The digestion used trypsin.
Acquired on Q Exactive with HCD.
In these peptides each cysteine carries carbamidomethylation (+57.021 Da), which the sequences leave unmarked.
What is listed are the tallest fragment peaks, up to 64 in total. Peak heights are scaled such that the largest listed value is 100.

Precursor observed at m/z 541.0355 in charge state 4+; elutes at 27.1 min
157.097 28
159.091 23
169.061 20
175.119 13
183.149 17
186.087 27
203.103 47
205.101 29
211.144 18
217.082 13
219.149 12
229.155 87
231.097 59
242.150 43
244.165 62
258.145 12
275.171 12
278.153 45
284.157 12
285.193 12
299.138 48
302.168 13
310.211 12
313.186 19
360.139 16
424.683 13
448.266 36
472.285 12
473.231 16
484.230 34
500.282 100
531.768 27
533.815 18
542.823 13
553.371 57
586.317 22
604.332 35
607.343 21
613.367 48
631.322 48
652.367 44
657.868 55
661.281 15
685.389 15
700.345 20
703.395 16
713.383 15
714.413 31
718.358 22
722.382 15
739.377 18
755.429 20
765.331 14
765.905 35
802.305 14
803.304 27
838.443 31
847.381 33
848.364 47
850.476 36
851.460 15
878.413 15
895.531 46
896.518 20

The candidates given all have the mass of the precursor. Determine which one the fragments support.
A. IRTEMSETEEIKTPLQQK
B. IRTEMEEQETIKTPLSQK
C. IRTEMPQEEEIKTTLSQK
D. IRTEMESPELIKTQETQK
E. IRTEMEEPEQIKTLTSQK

Candidate A: IRTEMSETEEIKTPLQQK.

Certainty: 99%
Marked peaks: y2 +QK 275.171 | y5 +PLQ 613.367 | y6 +T 714.413 | y9++ +EIK 542.823 | y10++ +E 607.343 | y11++ +T 657.868 | y12++ +E 722.382 | y13++ +S 765.905 | b4 500.282 | b5 +M 631.322 | b6 +S 718.358 | y2-NH3 258.145 | y9-H2O++ 533.815 | y12-H2O++ 713.383 | b6-H2O 700.345 | a4 472.285 | internal-ETE 360.139